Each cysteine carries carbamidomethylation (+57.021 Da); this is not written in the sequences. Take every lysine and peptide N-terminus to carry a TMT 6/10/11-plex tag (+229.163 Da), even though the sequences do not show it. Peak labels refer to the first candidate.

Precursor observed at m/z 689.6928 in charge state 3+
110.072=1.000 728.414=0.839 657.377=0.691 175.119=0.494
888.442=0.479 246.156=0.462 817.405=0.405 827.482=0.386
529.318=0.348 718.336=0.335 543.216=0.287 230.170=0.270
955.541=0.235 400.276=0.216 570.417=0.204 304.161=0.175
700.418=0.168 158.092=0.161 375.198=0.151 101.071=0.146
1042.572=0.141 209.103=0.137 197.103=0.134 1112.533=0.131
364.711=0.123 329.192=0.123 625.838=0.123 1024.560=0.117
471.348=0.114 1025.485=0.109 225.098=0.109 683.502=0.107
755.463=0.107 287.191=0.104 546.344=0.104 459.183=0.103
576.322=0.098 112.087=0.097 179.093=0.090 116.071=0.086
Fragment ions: [(175.119, "y1 +R"), (246.156, "y2 +A"), (375.198, "y3 +E"), (718.336, "y6 +AE[Methyl]E"), (817.405, "y7 +V"), (888.442, "y8 +A"), (1112.533, "y10 +SH"), (287.191, "b1 +G"), (400.276, "b2 +I"), (529.318, "b3 +E"), (657.377, "b4 +Q"), (728.414, "b5 +A"), (827.482, "b6 +V"), (955.541, "b7 +Q"), (1042.572, "b8 +S"), (625.838, "b10^2 +HA"), (158.092, "y1-17"), (1024.560, "b8-18"), (700.418, "a5"), (197.103, "int SH-28"), (209.103, "int HA"), (225.098, "int SH"), (101.071, "Imm-Q"), (110.072, "Imm-H"), (112.087, "Imm-R-17"), (230.170, "tag ion")]
Ranking:
1. GIEQAVQSHAVAE[Methyl]EEAR, probability 0.45
2. GIEQAVQSHAVAEE[Methyl]EAR, probability 0.45

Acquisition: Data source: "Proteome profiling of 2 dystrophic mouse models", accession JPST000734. Source organism: Mus musculus. The sample: strain: C57BL/6 background; material: tibialis anterior muscle; health: mixed: healthy and Duchenne muscular dystrophy models; multiplexed genotypes: wild type, mdx, mdx52 (3 mice each); fraction: IEF fraction 64. enzyme=trypsin. Instrument used: Q Exactive. Fragmentation used: HCD.